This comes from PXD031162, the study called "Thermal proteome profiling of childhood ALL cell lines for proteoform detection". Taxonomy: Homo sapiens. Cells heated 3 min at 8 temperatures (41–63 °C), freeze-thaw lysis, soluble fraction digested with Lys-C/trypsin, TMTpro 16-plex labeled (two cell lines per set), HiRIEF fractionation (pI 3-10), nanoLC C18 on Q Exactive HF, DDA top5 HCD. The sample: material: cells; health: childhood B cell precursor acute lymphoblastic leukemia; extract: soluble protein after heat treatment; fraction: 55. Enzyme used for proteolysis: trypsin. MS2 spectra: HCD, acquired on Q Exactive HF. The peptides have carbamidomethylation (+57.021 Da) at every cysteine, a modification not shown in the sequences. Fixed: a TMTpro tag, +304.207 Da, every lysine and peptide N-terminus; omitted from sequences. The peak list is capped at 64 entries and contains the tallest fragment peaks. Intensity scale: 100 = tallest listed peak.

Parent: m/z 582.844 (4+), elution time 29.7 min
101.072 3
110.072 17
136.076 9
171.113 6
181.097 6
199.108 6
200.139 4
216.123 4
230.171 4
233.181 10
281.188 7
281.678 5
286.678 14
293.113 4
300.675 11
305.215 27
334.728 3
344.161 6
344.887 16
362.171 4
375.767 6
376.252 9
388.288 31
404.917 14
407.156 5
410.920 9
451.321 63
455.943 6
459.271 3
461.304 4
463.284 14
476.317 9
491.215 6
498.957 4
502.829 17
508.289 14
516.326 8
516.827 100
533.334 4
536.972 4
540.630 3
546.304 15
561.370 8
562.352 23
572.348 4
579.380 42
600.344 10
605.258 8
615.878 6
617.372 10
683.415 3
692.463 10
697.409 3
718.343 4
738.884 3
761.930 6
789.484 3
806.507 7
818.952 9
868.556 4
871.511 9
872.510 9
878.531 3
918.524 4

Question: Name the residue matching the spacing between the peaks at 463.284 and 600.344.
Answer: With a residue mass of 137.059, histidine (H) matches the gap of 137.060.

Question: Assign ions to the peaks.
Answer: 451.321 -> y1, 579.380 -> y2, 692.463 -> y3, 806.507 -> y4, 376.252 -> b1, 463.284 -> b2, 600.344 -> b3, 300.675 -> b3++, 516.827 -> b4++, 344.887 -> b4+++, 615.878 -> b6++, 410.920 -> b6+++, 697.409 -> b7++, 761.930 -> b8++, 508.289 -> b8+++, 818.952 -> b9++, 546.304 -> b9+++, 561.370 -> y2-H2O, 562.352 -> y2-NH3, 281.678 -> y2-NH3++, 789.484 -> y4-NH3, 918.524 -> y5-NH3, 459.271 -> y5-H2O++, 572.348 -> a3, 171.113 -> internal PT-CO, 181.097 -> internal PT-H2O, 199.108 -> internal PT, 293.113 -> internal YE, 344.161 -> internal PTY-H2O, 362.171 -> internal PTY, 407.156 -> internal YEN, 491.215 -> internal PTYE, 605.258 -> internal PTYEN, 718.343 -> internal PTYENL, 101.072 -> Imm-Q, 110.072 -> Imm-H, 136.076 -> Imm-Y, 305.215 -> cleaved tag

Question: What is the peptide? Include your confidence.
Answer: {"ASHKPTYENLQK": "almost certain"}

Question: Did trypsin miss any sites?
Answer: None.

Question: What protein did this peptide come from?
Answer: ADP-ribose glycohydrolase OARD1 (OARD1, Q9Y530), residues 87 to 98.

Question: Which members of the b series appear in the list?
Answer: b1, b2, b3, b4, b6, b7, b8 and b9.

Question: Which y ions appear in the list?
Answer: y1, y2, y3 and y4.